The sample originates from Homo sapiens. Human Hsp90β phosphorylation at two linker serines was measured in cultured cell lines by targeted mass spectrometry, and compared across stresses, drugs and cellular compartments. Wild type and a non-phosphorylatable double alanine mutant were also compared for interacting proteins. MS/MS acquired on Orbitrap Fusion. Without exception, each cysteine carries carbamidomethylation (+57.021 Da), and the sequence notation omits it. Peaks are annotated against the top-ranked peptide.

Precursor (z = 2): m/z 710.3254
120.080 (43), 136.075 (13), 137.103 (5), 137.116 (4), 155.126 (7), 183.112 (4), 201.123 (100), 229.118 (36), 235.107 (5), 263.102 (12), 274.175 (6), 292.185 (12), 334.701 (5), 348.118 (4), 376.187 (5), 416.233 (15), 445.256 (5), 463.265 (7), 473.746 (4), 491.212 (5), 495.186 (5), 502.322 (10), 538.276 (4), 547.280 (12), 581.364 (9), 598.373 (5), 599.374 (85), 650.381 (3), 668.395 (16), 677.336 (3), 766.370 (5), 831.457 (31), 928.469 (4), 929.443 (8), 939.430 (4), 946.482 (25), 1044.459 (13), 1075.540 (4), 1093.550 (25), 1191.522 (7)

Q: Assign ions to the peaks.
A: 120.080: imm(F) | 136.075: imm(Y) | 137.116: y1-H2O | 155.126: y1 | 201.123: a2 | 229.118: b2 | 235.107: internal FD-CO | 263.102: internal FD | 274.175: y2-H2O | 292.185: y2 | 334.701: y6-H3PO4++ | 376.187: b3 | 416.233: y7-H3PO4++ | 445.256: internal PPLH | 473.746: y8-H3PO4++ | 491.212: b4 | 502.322: y4 | 547.280: y9-H3PO4++ | 599.374: y5 | 668.395: y6-H3PO4 | 766.370: y6 | 831.457: y7-H3PO4 | 929.443: y7 | 946.482: y8-H3PO4 | 1044.459: y8 | 1093.550: y9-H3PO4 | 1191.522: y9

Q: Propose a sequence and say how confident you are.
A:
1) DLFDYS[+79.9663]PPLHK[+8.0142] - near certain

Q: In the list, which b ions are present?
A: b2, b3 and b4.

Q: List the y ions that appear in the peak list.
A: y1, y2, y4, y5, y6, y7, y8 and y9.

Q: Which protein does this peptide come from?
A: Bcl-2-associated transcription factor 1 (BCLAF1, Q9NYF8), residues 507 to 517.